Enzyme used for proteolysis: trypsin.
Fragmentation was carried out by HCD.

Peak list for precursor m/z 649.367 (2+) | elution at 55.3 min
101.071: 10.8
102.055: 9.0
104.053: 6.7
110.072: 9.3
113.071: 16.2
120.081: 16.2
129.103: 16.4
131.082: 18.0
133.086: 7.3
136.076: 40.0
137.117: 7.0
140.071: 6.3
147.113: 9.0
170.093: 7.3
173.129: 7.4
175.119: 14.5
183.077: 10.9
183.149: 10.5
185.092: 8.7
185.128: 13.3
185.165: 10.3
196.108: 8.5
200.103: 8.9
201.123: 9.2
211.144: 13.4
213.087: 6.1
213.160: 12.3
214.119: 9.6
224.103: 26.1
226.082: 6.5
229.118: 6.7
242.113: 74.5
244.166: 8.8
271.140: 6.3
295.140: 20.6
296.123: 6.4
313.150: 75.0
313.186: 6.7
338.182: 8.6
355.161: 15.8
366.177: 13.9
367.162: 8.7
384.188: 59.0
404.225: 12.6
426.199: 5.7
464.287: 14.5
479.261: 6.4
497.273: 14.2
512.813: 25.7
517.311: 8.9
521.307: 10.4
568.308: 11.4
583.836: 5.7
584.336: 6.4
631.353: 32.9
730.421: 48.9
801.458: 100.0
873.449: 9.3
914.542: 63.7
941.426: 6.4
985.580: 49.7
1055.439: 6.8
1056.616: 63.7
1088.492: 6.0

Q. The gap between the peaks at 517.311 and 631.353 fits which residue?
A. The spacing comes out at 114.042. That corresponds to asparagine (N), residue mass 114.043.

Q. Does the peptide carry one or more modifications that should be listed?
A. Yes (acetylation on the N-terminus).

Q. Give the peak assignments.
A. 101.071 -> imm(Q), 173.129 -> internal-IS-CO, 175.119 -> y1, 185.128 -> internal-AL, 200.103 -> internal-QA, 201.123 -> internal-IS, 214.119 -> a2, 224.103 -> b2-H2O, 242.113 -> b2, 271.140 -> internal-QAA, 295.140 -> b3-H2O, 296.123 -> b3-NH3, 313.150 -> b3, 366.177 -> b4-H2O, 367.162 -> b4-NH3, 384.188 -> b4, 404.225 -> y4, 479.261 -> b5-H2O, 497.273 -> b5, 517.311 -> y5, 568.308 -> b6, 583.836 -> y12-H2O 2+, 584.336 -> y12-H2O 2+ iso1, 631.353 -> y6, 730.421 -> y7, 801.458 -> y8, 914.542 -> y9, 985.580 -> y10, 1056.616 -> y11

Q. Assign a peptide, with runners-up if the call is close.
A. (ac)-AQAALAVNISAAR, probability 99%

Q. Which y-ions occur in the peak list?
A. y1, y4, y5, y6, y7, y8, y9, y10 and y11.

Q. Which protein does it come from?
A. T-complex protein 1 subunit zeta (CCT6A, P40227), residues 16 to 28.

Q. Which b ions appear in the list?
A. b2, b3, b4, b5 and b6.